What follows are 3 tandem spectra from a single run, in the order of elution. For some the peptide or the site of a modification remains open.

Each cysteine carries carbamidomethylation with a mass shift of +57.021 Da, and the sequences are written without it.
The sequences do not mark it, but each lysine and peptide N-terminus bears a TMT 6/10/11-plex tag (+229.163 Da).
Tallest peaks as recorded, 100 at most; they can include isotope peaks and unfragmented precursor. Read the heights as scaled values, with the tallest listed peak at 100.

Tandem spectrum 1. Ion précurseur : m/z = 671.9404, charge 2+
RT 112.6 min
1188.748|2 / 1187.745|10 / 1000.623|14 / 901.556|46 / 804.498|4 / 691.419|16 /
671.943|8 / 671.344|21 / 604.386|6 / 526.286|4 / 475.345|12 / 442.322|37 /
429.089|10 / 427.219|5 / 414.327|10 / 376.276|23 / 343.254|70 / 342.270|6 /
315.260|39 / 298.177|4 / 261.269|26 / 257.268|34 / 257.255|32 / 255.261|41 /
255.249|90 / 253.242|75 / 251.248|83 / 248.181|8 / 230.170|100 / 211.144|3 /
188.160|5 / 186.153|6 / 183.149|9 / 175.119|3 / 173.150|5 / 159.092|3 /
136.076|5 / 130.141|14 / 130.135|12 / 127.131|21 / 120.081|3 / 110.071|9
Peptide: IVPISEVK
Match probability: 0.99
What each peak is: 127.131 tag reporter, 130.135 tag reporter, 130.141 tag reporter, 230.170 tag ion, 298.177 int PIS, 315.260 a1, 343.254 b1, 376.276 y1, 414.327 a2, 427.219 int PISE, 442.322 b2, 475.345 y2, 526.286 int PISEV, 604.386 y3, 671.943 precursor 2+, 691.419 y4, 804.498 y5, 901.556 y6, 1000.623 y7

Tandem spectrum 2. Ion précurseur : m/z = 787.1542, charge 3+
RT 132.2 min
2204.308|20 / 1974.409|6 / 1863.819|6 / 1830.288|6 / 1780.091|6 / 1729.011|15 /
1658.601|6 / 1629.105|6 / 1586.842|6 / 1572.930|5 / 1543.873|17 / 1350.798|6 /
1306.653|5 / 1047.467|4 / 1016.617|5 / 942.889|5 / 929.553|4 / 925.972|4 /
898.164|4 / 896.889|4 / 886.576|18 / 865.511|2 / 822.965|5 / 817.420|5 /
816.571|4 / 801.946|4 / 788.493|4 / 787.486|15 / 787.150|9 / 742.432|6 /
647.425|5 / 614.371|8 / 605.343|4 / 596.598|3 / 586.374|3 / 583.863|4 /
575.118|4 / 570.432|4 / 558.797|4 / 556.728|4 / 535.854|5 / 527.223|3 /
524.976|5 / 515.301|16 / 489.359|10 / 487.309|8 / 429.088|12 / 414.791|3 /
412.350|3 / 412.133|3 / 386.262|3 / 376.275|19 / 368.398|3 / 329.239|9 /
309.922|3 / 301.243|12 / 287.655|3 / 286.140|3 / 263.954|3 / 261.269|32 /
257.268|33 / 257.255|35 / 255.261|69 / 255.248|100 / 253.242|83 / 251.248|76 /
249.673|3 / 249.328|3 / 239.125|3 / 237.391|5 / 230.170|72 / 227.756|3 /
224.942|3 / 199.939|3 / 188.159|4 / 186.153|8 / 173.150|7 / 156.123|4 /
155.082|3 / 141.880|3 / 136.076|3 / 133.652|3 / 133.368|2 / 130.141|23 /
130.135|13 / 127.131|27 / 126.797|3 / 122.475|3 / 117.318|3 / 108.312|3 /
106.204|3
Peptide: VGEVQITKDDTLLLK
Match probability: 0.90
What each peak is: 127.131 tag reporter, 130.135 tag reporter, 130.141 tag reporter, 230.170 tag ion, 301.243 a1, 329.239 b1, 376.275 y1, 386.262 b2, 487.309 a3, 489.359 y2, 515.301 b3, 586.374 a4, 614.371 b4, 742.432 b5, 787.150 precursor 3+, 787.486 precursor 3+ 13C, 816.571 y5, 822.965 b11 2+, 1543.873 b10

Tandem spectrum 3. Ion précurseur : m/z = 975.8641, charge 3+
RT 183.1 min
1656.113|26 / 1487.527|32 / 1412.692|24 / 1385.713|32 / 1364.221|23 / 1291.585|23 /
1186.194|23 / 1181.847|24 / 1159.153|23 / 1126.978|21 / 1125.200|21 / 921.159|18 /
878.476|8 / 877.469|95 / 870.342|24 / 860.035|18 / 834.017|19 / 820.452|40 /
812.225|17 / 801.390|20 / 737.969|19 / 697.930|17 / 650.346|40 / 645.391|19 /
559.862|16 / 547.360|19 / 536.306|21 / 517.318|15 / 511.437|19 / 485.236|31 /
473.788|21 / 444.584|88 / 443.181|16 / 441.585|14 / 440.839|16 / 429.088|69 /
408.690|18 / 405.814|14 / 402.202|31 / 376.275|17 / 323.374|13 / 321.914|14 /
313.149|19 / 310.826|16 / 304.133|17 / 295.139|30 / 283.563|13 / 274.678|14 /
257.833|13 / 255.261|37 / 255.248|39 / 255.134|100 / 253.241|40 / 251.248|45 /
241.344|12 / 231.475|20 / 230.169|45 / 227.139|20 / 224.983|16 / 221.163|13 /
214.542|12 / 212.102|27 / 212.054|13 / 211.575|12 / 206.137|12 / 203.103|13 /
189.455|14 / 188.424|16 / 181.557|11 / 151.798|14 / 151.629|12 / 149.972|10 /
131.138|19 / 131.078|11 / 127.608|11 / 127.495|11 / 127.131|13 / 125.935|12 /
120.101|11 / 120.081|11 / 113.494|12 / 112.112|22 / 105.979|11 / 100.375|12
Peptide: unidentified

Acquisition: Taxon: Cyprinodon variegatus. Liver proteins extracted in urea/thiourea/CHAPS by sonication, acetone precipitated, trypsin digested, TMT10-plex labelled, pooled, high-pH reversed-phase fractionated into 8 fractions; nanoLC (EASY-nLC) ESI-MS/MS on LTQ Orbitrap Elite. Sample conditions: run type: fraction series; material: liver; sex: male; TMT mix: 5 ethinyl estradiol 100 ng/L pools and 5 solvent control (DMSO) pools; time: 7 days exposure. Cleavage enzyme: trypsin. The data come from LTQ Orbitrap Elite.